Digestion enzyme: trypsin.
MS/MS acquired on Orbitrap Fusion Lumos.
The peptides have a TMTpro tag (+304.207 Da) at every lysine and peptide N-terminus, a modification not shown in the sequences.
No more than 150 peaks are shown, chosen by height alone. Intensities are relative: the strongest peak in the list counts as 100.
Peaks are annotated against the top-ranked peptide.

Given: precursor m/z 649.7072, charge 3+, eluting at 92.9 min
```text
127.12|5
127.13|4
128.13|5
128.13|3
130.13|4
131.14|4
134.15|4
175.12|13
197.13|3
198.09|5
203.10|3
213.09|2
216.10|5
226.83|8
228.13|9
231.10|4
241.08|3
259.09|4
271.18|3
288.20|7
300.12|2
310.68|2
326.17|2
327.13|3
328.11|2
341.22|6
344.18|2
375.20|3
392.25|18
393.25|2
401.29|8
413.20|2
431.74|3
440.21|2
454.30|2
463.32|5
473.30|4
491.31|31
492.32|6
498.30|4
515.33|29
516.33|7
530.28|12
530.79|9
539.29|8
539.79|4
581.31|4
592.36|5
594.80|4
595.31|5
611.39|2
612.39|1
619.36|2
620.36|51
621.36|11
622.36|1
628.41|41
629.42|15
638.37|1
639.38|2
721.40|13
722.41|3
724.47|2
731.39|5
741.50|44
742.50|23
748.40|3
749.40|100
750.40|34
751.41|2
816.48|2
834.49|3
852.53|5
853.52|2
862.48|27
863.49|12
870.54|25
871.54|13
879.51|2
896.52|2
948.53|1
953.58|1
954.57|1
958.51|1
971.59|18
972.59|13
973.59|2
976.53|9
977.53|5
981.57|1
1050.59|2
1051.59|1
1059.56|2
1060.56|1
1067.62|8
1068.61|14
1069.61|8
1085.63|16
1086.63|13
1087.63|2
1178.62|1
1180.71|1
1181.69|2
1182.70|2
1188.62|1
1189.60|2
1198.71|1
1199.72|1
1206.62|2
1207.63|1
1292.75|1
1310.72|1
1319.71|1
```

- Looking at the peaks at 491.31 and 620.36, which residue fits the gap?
  Gap of 129.05 observed, consistent with residue mass 129.04 for glutamate (E).

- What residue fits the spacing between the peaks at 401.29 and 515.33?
  The peaks are 114.04 apart, matching asparagine (N) with residue mass 114.04.

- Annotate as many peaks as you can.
  749.40 = b4 | 620.36 = b3 | 741.50 = y6 | 628.41 = y5 | 750.40 = b4 iso1 | 491.31 = b2 | 515.33 = y4 | 862.48 = b5 | 870.54 = y7 | 742.50 = y6 iso1 | 392.25 = b1 | 971.59 = y8 | 1085.63 = y9 | 629.42 = y5 iso1 | 1068.61 = y9-NH3 | 1086.63 = y9 iso1 | 175.12 = y1 | 871.54 = y7 iso1 | 721.40 = a4 | 972.59 = y8 iso1 | 863.49 = b5 iso1 | 621.36 = b3 iso1 | 228.13 = internal LN | 976.53 = b6 | 401.29 = y3 | 1067.62 = y9-H2O | 1069.61 = y9-NH3 iso1 | 516.33 = y4 iso1 | 288.20 = y2 | 341.22 = internal LLN | 492.32 = b2 iso1 | 463.32 = a2 | 592.36 = a3 | 198.09 = internal NT-H2O | 731.39 = b4-H2O | 977.53 = b6 iso1 | 127.12 = tag reporter | 128.13 = tag reporter | 216.10 = internal NT | 852.53 = y7-H2O | 498.30 = y4-NH3 | 131.14 = tag reporter | 259.09 = internal EE | 134.15 = tag reporter | 130.13 = tag reporter | 127.13 = tag reporter | 473.30 = b2-H2O | 231.10 = internal TE | 834.49 = a5 | 271.18 = y2-NH3 | 128.13 = tag reporter | 722.41 = a4 iso1 | 241.08 = internal EE-H2O | 203.10 = internal TE-CO | 1087.63 = y9 iso2 | 751.41 = b4 iso2 | 393.25 = b1 iso1 | 213.09 = internal TE-H2O | 611.39 = y5-NH3 | 454.30 = internal LLNL | 1181.69 = y10-NH3 | 1189.60 = b8-NH3 | 973.59 = y8 iso2 | 344.18 = internal TEL | 1206.62 = b8 | 326.17 = internal TEL-H2O | 724.47 = y6-NH3 | 1059.56 = b7-H2O | 1182.70 = y10-NH3 iso1 | 954.57 = y8-NH3 | 622.36 = b3 iso2 | 958.51 = b6-H2O | 1060.56 = b7-H2O iso1 | 1319.71 = b9 | 948.53 = a6 | 1310.72 = y11-NH3 | 1207.63 = b8 iso1 | 612.39 = y5-NH3 iso1 | 1180.71 = y10-H2O | 953.58 = y8-H2O | 1178.62 = a8 | 1198.71 = y10

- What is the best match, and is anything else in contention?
  SVEELNTELLNLLR
Reliability: 99%

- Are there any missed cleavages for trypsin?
  No site was missed.

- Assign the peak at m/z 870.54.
  m/z 870.54 is due to y7, that is, the last 7 residues (ELLNLLR), charge 1+.

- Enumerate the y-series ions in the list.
  y1, y2, y3, y4, y5, y6, y7, y8, y9 and y10.

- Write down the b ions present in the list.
  b1, b2, b3, b4, b5, b6, b8 and b9.